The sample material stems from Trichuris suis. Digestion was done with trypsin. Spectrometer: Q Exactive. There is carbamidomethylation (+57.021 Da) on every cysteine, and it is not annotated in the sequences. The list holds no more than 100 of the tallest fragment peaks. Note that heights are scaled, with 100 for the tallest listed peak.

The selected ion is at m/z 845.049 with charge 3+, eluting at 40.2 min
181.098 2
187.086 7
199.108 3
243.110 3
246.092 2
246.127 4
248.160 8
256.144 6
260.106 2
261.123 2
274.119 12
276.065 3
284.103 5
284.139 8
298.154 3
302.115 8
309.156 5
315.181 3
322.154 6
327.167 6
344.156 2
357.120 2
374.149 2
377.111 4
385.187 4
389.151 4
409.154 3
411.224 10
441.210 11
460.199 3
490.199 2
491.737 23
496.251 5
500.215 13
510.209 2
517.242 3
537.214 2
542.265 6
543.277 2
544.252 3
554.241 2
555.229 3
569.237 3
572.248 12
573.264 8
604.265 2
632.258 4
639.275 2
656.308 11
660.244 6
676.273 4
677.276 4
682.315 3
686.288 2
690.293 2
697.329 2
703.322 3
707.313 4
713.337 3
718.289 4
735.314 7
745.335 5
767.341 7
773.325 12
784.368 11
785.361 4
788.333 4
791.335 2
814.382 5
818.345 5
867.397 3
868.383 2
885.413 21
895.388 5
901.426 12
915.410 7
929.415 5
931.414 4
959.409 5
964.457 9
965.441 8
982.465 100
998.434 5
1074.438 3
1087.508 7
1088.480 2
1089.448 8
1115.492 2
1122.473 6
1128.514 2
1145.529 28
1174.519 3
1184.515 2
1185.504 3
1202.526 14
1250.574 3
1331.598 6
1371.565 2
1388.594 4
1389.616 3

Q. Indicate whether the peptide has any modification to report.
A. None to report.

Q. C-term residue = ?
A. That is lysine (K).

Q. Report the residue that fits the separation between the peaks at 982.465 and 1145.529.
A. For a gap of 163.064, the match is tyrosine (Y), with residue mass 163.063.

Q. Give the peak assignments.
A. y2 +TK 248.160, y3 +Y 411.224, y4 +M 542.265, y5 +N 656.308, y6 +Q 784.368, y7 +T 885.413, y8 +P 982.465, y8++ 491.737, y9 +Y 1145.529, y9++ 573.264, y10 +W 1331.598, b2 +DW 302.115, b5 +KPW 713.337, b6 +T 814.382, b7 +D 929.415, b8 +C 1089.448, b9 +L 1202.526, b10 +W 1388.594, y5-NH3 639.275, y6-NH3 767.341, y7-H2O 867.397, y7-NH3 868.383, y8-H2O 964.457, y8-NH3 965.441, y9-NH3 1128.514, b2-H2O 284.103, b9-H2O 1184.515, b9-NH3 1185.504, b10-NH3 1371.565, b10-NH3++ 686.288, a2 274.119, a7 901.426, PT-H2O internal 181.098, PT internal 199.108, QN internal 243.110, NM internal 246.092, PW-CO internal 256.144, YP internal 261.123, DC internal 276.065, PW internal 284.139, PTQ-H2O internal 309.156, WK internal 315.181, PTQ internal 327.167, TQN internal 344.156, QNM internal 374.149, TDC internal 377.111, PWT internal 385.187, DCL internal 389.151, NMY internal 409.154, PTQN internal 441.210, CLW internal 460.199, TDCL internal 490.199, PWTD internal 500.215, QNMY internal 537.214, PTQNM internal 572.248, PWTDC internal 660.244, PTQNMY internal 735.314, PWTDCL internal 773.325

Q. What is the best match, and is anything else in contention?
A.
1. DWKPWTDCLWYPTQNMYTK, very strong, 99%

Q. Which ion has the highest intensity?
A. m/z 982.465 corresponds to y8, i.e. the last 8 residues (PTQNMYTK), charge 1+.

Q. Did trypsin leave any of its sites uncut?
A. None present.

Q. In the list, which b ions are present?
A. b2, b5, b6, b7, b8, b9 and b10.